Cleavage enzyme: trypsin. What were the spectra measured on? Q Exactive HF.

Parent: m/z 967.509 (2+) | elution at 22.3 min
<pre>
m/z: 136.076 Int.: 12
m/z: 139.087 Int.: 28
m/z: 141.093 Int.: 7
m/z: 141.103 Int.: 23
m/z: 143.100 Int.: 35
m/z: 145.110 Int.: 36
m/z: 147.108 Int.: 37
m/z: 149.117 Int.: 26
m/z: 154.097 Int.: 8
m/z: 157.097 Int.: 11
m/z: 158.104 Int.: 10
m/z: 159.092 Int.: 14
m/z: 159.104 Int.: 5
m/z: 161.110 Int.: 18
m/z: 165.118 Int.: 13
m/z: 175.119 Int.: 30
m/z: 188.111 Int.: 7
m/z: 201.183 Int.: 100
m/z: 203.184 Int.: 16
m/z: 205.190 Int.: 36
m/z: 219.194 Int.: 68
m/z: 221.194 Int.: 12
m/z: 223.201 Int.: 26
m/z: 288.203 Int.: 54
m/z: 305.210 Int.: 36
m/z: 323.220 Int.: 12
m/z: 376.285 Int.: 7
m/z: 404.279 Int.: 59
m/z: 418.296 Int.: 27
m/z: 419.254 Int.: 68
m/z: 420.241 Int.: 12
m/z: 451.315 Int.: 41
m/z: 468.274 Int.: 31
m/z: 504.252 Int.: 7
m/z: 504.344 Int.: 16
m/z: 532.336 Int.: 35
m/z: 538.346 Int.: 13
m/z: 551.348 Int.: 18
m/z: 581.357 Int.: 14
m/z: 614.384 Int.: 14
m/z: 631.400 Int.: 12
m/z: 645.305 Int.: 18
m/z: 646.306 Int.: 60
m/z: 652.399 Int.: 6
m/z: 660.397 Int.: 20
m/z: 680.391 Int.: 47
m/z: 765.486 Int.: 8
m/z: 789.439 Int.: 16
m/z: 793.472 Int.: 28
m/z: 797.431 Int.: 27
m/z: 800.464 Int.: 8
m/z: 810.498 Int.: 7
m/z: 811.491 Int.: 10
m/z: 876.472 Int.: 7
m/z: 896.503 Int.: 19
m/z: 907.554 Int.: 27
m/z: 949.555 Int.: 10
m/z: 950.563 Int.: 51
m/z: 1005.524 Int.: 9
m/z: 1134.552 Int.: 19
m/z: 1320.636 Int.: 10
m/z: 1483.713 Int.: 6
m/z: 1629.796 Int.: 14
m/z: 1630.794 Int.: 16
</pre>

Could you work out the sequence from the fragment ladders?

The neutral mass of the precursor (m/z 967.509, 2+) is 1933.003 Da.

y series, read from the C-terminus, starting from water plus a proton (19.018):
y1 451.315: +432.297 = K(+304.21)
y2 614.384: +163.069 = Y
y3 800.464: +186.080 = W
How far from the last y ion to MH+? 1133.55 = a gap that this step does not resolve

b series | from N-terminus | start H+ (1.007):
b1 419.254: +418.247 = N with the terminal +304.21
b2 532.336: +113.082 = L/I
b3 660.397: +128.061 = Q
b4 789.439: +129.042 = E
b5 876.472: +87.033 = S
b6 1005.524: +129.052 = E
b7 1134.552: +129.028 = E
b8 1320.636: +186.084 = W
b9 1483.713: +163.077 = Y
What remains between the final b ion and the whole peptide (MH+, less water)? 432.29 = K(+304.21)

The peptide that matches is [iTRAQ8plex]-NIQESEEWYK[iTRAQ8plex], with a calculated mass of 1933.004 Da. The mass differences alone cannot distinguish L from I.

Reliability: 0.99
Fragment assignments:
y1 451.315
y2 614.384
y3 800.464
b1 419.254
b2 532.336
b3 660.397
b4 789.439
b5 876.472
b6 1005.524
b7 1134.552
b8 1320.636
b9 1483.713
a2 504.344
immonium Y 136.076
immonium W 159.092
cleaved tag 305.210